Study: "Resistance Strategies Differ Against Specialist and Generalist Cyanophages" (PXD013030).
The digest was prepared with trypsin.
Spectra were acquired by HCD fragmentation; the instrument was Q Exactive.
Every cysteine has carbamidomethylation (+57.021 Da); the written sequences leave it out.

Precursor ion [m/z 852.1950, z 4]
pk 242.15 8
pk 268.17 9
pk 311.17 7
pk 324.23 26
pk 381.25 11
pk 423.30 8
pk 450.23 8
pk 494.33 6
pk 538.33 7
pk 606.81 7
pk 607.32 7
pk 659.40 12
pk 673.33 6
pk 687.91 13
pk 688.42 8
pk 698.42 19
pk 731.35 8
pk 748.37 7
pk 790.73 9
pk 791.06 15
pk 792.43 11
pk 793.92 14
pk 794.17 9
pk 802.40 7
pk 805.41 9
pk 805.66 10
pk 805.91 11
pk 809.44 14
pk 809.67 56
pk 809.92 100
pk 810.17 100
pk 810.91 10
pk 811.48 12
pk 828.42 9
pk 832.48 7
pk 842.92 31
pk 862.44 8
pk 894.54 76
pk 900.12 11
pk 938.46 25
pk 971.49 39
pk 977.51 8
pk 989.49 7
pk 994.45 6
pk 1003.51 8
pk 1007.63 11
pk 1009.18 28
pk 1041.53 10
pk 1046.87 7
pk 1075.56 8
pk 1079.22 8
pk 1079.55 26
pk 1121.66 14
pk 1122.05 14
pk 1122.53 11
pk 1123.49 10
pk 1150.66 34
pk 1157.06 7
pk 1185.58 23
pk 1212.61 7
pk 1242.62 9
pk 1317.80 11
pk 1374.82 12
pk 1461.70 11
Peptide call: GIPLIVDNTLGACGALM[Oxidation]RPIDHGADVVVESATK [good]
Modified residues: oxidation on M17 | Molecular formula: C146H245N41O48S2 | Theoretical neutral mass: 3404.7432 Da | Bond coverage: 14 of 32 | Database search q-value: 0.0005 | Order taken from the database: G1-I2, N8-T9, A12-C13, G14-A15, L16-D21, G23-D25, V26-K33
Fragment matches: 242.15 = int LGA; 268.17 = b3; 324.23 = int IPL; 381.25 = b4; 423.30 = int PLIV; 494.33 = b5; 538.33 = int PLIVD; 606.81 = y12++; 607.32 = y12++ M+1; 790.73 = y23+++; 791.06 = y23+++ M+1; 809.67 = y31++++; 809.92 = y31++++ M+1; 810.17 = y31++++ M+2; 828.42 = y24+++; 832.48 = y8; 900.12 = y26+++; 938.46 = y27+++; 971.49 = y28+++; 977.51 = y18++; 1009.18 = y29+++; 1041.53 = y20++; 1046.87 = y30+++; 1075.56 = y11; 1079.22 = y31+++; 1079.55 = y31+++ M+1; 1157.06 = y22++; 1185.58 = y23++; 1212.61 = y12